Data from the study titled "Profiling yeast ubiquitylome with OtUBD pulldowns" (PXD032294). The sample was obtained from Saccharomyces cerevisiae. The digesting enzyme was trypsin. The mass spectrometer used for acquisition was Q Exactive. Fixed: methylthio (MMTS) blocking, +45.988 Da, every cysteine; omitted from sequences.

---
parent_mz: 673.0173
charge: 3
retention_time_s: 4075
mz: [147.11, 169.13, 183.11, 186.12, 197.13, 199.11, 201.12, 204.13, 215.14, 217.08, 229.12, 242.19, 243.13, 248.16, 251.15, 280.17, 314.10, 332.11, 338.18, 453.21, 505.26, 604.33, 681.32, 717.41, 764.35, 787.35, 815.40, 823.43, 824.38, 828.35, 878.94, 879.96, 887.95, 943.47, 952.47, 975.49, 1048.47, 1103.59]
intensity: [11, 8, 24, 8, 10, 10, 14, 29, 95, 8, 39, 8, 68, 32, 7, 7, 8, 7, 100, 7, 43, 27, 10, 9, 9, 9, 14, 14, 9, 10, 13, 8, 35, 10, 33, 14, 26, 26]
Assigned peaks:
y1 +K	147.11
y2 +T	248.16
y5 +GAE	505.26
y6 +V	604.33
y7 +I	717.41
y9 +EE	975.49
y10 +K	1103.59
y15++	823.43
y16++ +E	887.95
y17++ +E	952.47
b2 +IE	243.13
y16-H2O++	878.94
y17-H2O++	943.47
a2	215.14
int. LK	242.19
Match: IEEGDELKKEEIVGAETK - very strong
Modifications: none
Formula: C86H145N21O34
Monoisotopic mass: 2016.0263 Da
Error: +1.9 ppm
Intensity explained: 54%
Bond coverage: 10 of 17
Observed mass: 2016.030 Da
Residues whose order the peaks leave open: G4-K8, G14-E16